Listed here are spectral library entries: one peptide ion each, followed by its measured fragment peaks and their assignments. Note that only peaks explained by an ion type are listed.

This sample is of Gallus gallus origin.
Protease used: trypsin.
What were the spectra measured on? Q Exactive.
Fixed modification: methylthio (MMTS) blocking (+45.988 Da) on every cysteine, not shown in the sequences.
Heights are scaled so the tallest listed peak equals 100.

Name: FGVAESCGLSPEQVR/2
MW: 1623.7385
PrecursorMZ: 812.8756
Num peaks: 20
101.071 14 imm(Q)
120.081 42 imm(F)
175.117 48 y1
201.088 16 internal-AE
205.096 44 b2
304.166 41 b3
355.195 8 internal-GLSP
375.202 12 b4
402.246 12 y3
611.314 6 y5-NH3
628.343 47 y5
698.346 8 y6-NH3
715.375 67 y6
828.455 16 y7
885.479 54 y8
1034.474 60 y9
1121.507 100 y10
1250.552 59 y11
1303.577 9 y12-H2O
1321.583 51 y12
ID confidence: 99%